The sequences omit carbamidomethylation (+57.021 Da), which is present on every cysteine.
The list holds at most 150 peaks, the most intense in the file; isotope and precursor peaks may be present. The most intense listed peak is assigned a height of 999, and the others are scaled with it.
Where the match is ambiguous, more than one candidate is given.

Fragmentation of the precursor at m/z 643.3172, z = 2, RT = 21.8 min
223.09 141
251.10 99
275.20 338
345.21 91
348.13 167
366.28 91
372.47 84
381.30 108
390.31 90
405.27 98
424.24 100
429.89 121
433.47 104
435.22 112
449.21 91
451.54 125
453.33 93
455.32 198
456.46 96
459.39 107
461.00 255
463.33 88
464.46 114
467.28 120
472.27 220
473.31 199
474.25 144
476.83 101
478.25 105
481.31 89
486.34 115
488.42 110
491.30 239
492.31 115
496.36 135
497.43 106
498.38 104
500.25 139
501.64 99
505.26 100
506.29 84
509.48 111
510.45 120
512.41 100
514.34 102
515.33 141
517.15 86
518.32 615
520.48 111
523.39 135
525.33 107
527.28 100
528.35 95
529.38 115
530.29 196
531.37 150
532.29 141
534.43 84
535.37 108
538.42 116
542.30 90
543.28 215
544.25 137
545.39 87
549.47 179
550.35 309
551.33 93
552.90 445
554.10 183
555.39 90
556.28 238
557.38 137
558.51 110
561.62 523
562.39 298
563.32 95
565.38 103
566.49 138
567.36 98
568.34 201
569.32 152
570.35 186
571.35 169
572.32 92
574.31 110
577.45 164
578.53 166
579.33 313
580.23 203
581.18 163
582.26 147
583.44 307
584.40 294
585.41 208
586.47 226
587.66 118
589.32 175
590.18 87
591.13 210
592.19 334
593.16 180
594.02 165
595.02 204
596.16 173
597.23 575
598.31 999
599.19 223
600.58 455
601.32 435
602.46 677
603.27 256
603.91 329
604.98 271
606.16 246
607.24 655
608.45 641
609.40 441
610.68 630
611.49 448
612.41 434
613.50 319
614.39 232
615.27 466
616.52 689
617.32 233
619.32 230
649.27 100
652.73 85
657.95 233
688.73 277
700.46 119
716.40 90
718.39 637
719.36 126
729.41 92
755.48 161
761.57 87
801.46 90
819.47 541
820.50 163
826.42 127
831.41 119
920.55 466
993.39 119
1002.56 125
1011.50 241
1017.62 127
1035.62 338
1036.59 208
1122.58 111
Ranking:
#1 YSDTTVQTDKK, 0.99
Mods: none
Error: +0.1 ppm
Cleavages seen: 9 of 10
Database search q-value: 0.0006
From protein: Glucose-regulated protein 78 (TCDM_08367, V5BCB8)
Protein positions: 101-111
Species: Trypanosoma cruzi
Residues the ladder does not order: none
Ion assignments:
  223.09 a2
  251.10 b2
  275.20 y2
  348.13 b3-H2O
  390.31 y3
  449.21 b4-H2O
  467.28 b4
  491.30 y4
  518.32 y9 2+
  619.32 y5
  649.27 b6-H2O
  718.39 y6
  719.36 y6 isotope
  819.47 y7
  820.50 y7 isotope
  920.55 y8
  993.39 b9-H2O
  1011.50 b9
  1035.62 y9
  1036.59 y9 isotope
  1122.58 y10

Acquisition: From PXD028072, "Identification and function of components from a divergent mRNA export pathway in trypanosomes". The sample material stems from Trypanosoma cruzi Dm28c. Recorded for this sample: strain: Dm28c; treatment: pull-down bait TcSub2. Digestion: trypsin. Run on LTQ Orbitrap XL ETD. Fragment tolerance: 0.5 m/z.